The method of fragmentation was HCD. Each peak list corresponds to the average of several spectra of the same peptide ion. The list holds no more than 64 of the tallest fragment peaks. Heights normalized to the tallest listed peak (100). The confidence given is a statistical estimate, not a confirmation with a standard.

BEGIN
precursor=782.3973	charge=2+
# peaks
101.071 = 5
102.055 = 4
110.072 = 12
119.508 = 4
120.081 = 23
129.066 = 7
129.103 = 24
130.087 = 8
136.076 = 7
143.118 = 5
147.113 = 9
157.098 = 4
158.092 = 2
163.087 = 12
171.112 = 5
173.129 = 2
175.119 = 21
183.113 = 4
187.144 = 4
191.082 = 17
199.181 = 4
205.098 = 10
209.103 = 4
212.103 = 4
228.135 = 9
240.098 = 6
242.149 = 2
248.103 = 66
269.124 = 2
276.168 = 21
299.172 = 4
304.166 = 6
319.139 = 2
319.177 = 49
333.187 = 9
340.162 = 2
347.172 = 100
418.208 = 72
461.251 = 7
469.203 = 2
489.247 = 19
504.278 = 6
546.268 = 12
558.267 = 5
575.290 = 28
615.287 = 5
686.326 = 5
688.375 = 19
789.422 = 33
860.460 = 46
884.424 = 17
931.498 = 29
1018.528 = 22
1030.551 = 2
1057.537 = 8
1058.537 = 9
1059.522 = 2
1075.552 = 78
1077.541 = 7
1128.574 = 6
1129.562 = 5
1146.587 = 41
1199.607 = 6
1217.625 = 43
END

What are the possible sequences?
[Carbamyl]-FGVAAGSAATLNQGTR - 99%

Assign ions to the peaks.
101.071 is immonium Q; 120.081 is immonium F; 129.066 is int(AG); 129.103 is int(GV-CO); 143.118 is int(VA-CO); 157.098 is int(GV); 158.092 is y1-NH3; 163.087 is a1; 171.112 is int(VA); 175.119 is y1; 191.082 is b1; 228.135 is int(LN); 242.149 is int(VAA); 248.103 is b2; 276.168 is y2; 299.172 is int(GVAA); 319.177 is a3; 333.187 is y3; 347.172 is b3; 418.208 is b4; 461.251 is y4; 489.247 is b5; 546.268 is b6; 558.267 is y5-NH3; 575.290 is y5; 615.287 is b7-H2O; 686.326 is b8-H2O; 688.375 is y6; 789.422 is y7; 860.460 is y8; 931.498 is y9; 1018.528 is y10; 1057.537 is y11-H2O; 1058.537 is y11-H2O 13C; 1075.552 is y11; 1128.574 is y12-H2O; 1129.562 is y12-NH3; 1146.587 is y12; 1199.607 is y13-H2O; 1217.625 is y13

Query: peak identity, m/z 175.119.
mz=175.119; ion=y1; description=the last residue (R), charge 1+

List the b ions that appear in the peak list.
b1, b2, b3, b4, b5 and b6.